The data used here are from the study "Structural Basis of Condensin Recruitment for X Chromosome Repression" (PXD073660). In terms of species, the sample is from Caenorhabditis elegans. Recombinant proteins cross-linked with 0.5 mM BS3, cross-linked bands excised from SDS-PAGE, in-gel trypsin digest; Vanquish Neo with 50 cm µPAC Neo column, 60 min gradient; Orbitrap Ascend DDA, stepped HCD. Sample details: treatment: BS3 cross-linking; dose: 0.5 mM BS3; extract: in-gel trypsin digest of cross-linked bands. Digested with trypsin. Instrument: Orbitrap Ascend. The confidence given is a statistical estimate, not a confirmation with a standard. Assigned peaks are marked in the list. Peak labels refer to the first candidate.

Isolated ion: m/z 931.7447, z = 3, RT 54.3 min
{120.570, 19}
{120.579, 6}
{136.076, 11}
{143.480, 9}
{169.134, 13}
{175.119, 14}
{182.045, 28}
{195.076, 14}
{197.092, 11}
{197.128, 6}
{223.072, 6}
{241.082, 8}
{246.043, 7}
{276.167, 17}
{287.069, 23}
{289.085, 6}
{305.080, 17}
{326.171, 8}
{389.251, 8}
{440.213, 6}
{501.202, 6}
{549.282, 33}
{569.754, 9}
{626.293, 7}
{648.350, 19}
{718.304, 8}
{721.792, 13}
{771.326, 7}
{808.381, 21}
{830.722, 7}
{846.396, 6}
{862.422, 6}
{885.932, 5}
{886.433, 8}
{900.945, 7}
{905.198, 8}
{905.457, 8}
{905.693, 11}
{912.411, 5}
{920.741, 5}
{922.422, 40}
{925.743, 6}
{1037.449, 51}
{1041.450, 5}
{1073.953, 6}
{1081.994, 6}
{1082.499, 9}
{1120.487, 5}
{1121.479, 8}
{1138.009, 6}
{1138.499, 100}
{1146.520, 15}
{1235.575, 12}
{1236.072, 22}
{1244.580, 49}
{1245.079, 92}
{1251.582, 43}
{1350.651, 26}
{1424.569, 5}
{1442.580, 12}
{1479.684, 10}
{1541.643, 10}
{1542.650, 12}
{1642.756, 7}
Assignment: unknown
Neutral mass: 2792.212 Da